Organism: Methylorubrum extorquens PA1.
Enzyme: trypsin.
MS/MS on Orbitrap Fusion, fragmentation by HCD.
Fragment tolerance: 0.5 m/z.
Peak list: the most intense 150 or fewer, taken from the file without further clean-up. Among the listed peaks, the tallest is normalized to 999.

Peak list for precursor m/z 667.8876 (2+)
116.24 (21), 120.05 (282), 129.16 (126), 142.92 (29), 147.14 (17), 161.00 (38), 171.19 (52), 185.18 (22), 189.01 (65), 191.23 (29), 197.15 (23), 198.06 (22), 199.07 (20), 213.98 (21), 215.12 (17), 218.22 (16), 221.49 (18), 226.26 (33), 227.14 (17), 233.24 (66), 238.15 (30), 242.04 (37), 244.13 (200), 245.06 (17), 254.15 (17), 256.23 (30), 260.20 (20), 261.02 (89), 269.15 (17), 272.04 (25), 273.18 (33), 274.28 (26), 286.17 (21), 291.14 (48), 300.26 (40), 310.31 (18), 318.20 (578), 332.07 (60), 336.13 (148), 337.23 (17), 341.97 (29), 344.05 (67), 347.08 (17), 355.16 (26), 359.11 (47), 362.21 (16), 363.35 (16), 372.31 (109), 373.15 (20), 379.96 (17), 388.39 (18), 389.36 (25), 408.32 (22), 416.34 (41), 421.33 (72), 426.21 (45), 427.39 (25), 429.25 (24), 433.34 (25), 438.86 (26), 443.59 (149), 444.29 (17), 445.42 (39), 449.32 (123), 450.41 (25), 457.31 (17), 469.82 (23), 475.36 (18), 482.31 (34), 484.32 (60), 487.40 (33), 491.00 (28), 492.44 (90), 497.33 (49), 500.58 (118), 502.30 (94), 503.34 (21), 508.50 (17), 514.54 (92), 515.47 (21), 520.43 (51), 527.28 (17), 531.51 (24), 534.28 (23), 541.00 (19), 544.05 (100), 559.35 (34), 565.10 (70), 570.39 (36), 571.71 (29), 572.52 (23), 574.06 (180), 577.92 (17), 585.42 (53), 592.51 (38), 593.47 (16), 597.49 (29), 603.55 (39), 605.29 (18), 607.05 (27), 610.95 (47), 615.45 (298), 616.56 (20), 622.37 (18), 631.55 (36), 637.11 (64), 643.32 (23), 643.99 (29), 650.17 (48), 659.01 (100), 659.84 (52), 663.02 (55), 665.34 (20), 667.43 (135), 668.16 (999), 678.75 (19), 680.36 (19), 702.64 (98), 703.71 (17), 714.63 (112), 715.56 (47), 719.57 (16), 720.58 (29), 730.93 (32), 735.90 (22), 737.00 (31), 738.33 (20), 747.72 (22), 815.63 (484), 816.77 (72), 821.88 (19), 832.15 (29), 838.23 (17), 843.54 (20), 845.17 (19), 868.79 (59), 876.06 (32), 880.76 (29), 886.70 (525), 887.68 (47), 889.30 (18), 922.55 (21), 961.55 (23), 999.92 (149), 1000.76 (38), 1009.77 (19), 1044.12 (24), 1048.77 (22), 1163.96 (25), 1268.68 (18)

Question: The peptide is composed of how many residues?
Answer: The peptide has 13 residues.

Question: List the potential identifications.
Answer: STFLATVTAAKPK
Match confidence: near certain, 99%

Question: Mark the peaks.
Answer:
- b3-H2O, 318.20
- y9, 886.70
- y8, 815.63
- y6, 615.45
- Imm-F, 120.05
- y2, 244.13
- y11^2, 574.06
- y10, 999.92
- y4, 443.59
- b3, 336.13
- y1-H2O, 129.16
- b4, 449.32
- y10^2, 500.58
- y7, 714.63
- y3, 372.31
- parent-H2O^2, 659.01
- b7-H2O, 702.64
- b5-H2O, 502.30
- y5, 514.54
- a5, 492.44
- y8 M+1, 816.77
- a4, 421.33
- b2, 189.01
- b2-H2O, 171.19
- b5, 520.43
- y5-NH3, 497.33
- y7 M+1, 715.56
- y9 M+1, 887.68
- y10 M+1, 1000.76
- y6-H2O, 597.49
- b7, 720.58
- b4 M+1, 450.41
- b5-H2O M+1, 503.34
- y5 M+1, 515.47
- y6 M+1, 616.56
- y3 M+1, 373.15
- b7-H2O M+1, 703.71
- y1, 147.14

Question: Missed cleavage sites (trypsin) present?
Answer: No, none.